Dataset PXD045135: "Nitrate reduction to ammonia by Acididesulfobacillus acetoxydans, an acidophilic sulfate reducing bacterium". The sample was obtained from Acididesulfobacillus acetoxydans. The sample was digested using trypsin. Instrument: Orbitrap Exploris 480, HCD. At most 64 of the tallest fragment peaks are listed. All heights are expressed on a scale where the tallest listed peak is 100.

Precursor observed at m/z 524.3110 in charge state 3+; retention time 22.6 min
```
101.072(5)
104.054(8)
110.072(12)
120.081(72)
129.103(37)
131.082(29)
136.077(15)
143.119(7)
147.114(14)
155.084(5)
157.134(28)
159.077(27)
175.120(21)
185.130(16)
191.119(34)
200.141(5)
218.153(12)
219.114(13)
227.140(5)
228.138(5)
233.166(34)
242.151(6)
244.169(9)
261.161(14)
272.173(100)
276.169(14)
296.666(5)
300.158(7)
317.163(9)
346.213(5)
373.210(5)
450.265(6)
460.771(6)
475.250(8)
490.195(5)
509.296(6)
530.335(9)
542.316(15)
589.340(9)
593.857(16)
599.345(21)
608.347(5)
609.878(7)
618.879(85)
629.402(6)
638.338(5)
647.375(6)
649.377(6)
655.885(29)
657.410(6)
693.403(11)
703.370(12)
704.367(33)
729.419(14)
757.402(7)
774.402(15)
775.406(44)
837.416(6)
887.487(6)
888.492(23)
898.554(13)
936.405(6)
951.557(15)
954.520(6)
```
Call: LFINGQSQAVRLPK
Conf.: 99%
Mods: none; Formula: C71H119N21O19; Calculated monoisotopic mass: 1569.8991 Da; Share of listed intensity explained: 28%; Backbone bonds with an ion: 7 of 13; From protein: Antidote-toxin recognition MazE (DEACI_0167, A0A8S0WVF2); Protein's organism: Acididesulfobacillus acetoxydans
Fragment annotation:
101.072 Q immonium
120.081 F immonium
129.103 y1-H2O
147.114 y1
227.140 y2-NH3
233.166 a2
244.169 y2
261.161 b2
542.316 y10²⁺
599.345 y11²⁺
647.375 y12-NH3²⁺
655.885 y12²⁺
729.419 y13²⁺
898.554 y8
Apparently also in the isolation window: SALADLEGAAK, charge 2, m/z 523.28; its peaks: b2 159.077, y2 218.153, y4 346.213, y7 703.370, y8 774.402, y9 887.487